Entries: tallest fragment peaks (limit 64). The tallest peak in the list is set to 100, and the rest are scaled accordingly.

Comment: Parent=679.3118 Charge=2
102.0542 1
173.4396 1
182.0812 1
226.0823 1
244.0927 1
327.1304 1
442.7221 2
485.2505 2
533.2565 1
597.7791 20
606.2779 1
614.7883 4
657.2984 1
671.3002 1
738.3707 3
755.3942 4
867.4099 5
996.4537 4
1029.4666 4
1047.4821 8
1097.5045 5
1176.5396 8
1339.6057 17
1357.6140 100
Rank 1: ENTEENRRFY - 99%
Formula: C57H84N18O21
Precursor error: +2.4 ppm
Explained intensity: 75%
Backbone bonds with an ion: 7 of 9
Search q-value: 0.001
From protein: Fructose-bisphosphate aldolase A (ALDOA, P04075)
Protein's organism: Homo sapiens
Precursor neutral mass: 1356.609 Da
Ions assigned: 102.05: a1, 182.08: y1, 226.08: b2-H2O, 244.09: b2, 327.13: b3-H2O, 442.72: y6²⁺, 485.25: y3, 606.28: y9-NH3²⁺, 614.79: y9²⁺, 738.37: y5-NH3, 755.39: y5, 867.41: y6-NH3, 996.45: y7-NH3, 1029.47: b8, 1097.50: y8-NH3, 1176.54: b9, 1357.61: prec

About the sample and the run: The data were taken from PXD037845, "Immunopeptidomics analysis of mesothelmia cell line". The material is from Homo sapiens. Undigested sample; no protease applied. Mass spectrometer: Orbitrap Fusion.